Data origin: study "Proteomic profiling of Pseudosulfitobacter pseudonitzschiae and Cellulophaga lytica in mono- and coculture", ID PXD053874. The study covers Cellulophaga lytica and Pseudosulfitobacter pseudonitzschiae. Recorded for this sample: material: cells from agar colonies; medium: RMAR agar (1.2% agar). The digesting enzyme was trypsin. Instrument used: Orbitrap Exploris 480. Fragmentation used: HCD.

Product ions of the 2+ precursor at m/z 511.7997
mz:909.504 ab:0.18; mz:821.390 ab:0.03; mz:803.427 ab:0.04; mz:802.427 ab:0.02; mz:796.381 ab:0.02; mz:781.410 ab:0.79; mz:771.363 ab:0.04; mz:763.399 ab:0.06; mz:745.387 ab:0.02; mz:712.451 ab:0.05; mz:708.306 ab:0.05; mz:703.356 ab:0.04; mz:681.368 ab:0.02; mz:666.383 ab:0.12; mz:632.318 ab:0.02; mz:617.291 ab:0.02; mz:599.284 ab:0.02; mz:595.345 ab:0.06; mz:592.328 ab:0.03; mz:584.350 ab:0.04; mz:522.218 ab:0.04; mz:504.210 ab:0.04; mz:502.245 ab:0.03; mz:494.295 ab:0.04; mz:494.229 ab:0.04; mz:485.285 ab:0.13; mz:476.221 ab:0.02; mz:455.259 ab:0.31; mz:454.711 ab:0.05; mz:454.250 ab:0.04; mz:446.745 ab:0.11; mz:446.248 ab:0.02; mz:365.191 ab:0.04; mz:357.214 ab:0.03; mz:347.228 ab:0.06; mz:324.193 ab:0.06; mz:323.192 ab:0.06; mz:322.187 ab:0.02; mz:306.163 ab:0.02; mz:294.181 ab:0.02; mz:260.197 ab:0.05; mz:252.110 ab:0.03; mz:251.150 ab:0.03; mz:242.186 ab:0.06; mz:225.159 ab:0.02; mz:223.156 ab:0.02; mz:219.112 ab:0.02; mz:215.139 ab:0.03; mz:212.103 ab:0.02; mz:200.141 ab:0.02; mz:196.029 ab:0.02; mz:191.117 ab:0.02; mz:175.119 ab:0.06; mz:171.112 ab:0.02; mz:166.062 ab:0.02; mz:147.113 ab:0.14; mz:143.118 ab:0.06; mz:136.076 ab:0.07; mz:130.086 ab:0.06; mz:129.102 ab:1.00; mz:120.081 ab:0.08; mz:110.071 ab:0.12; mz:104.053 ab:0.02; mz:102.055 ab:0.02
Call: IKDATFSIK (99%)
Formula: C47H79N11O14
Theoretical neutral mass: 1021.5808 Da
Precursor mass error: +4.0 ppm
Share of listed intensity explained: 66%
Protein match: Ferrous iron transport protein B (Celly_1633, F0RAB3)
Protein positions: 220-228
Observed mass: 1021.585 Da
Order not fixed by the main ion series: none
What each peak is: y1 147.113 | y2 260.197 | y3 347.228 | y4 494.295 | y5 595.345 | y6 666.383 | y7 781.410 | y8 909.504 | y8^2 455.259 | b2 242.186 | b3 357.214 | b7 763.399 | y1-H2O 129.102 | y1-NH3 130.086 | y8-H2O^2 446.248 | y8-NH3^2 446.745 | b2-NH3 225.159 | b7-H2O 745.387 | imm(F) 120.081